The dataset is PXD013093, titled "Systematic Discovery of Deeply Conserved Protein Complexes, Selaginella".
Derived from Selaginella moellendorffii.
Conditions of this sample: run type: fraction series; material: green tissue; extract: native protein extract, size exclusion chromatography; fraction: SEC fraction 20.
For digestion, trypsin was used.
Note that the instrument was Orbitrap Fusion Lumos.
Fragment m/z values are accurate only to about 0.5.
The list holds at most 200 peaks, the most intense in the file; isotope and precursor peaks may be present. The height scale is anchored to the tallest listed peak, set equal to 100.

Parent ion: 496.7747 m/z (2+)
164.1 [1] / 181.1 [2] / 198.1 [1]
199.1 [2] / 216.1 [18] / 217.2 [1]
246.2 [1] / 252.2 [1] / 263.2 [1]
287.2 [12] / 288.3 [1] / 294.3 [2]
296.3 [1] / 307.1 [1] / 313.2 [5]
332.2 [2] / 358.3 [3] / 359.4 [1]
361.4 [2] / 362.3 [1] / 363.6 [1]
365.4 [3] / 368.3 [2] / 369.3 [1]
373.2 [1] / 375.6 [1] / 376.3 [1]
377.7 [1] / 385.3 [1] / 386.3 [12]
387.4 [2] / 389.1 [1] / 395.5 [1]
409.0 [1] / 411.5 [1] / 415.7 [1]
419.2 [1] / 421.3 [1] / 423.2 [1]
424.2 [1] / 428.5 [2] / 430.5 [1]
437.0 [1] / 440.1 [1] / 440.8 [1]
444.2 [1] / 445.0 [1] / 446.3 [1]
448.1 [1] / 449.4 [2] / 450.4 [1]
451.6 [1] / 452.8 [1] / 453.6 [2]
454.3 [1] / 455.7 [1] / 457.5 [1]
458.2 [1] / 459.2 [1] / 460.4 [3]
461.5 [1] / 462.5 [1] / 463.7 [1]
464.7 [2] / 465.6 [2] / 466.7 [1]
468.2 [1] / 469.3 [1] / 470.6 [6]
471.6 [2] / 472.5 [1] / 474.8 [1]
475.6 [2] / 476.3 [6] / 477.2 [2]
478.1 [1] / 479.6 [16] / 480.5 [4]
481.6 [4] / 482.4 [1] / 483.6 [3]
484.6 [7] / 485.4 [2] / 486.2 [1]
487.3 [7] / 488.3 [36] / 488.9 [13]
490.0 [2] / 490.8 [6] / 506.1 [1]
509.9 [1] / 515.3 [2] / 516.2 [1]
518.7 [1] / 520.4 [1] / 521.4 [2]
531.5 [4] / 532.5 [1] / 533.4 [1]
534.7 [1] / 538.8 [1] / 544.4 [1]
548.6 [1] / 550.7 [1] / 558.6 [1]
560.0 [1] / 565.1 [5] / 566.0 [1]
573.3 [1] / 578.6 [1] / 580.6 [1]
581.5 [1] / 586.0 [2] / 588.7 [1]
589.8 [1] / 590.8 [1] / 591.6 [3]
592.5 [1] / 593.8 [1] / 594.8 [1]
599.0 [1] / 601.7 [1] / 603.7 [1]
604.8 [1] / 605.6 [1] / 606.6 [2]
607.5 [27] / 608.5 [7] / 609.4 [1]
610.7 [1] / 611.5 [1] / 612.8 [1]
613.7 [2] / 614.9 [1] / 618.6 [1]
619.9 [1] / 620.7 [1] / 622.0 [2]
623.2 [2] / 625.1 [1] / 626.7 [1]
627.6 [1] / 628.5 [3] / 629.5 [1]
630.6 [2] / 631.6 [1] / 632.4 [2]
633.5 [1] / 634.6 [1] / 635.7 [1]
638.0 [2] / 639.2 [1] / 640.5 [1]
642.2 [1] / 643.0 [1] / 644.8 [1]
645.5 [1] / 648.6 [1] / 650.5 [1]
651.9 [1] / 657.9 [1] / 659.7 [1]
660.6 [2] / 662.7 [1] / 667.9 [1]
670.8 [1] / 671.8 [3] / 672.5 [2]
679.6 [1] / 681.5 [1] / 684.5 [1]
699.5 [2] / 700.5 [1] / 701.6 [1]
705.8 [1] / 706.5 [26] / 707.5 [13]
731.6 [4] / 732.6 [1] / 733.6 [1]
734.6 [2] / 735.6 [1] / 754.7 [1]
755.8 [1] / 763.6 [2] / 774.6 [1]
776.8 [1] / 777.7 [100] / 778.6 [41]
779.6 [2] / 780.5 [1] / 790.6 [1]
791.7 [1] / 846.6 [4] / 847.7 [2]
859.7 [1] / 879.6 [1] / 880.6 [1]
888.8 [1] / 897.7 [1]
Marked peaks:
365.4 → y_3
607.5 → y_5
706.5 → y_6
777.7 → y_7
216.1 → b_2
287.2 → b_3
386.3 → b_4
628.5 → b_6
699.5 → b_7
846.6 → b_8
476.3 → y_4-H2O
368.3 → b_4-H2O
488.3 → precursor-H2O 2+
387.4 → b_4 iso1
477.2 → y_4-H2O iso1
608.5 → y_5 iso1
629.5 → b_6 iso1
700.5 → b_7 iso1
707.5 → y_6 iso1
778.6 → y_7 iso1
847.7 → b_8 iso1
Possible peptides:
1. SQAVIEAFK, confident, 99%
Modified residues: none | Chemical formula: C45H73N11O14 | Theoretical neutral mass: 991.5338 Da | Error: +1.0 ppm | Explained intensity: 55% | Protein: Uncharacterized protein (SELMODRAFT_271396, D8S8M5) | Precursor neutral mass: 991.535 Da | Residues whose order the peaks leave open: S1-Q2, I5-E6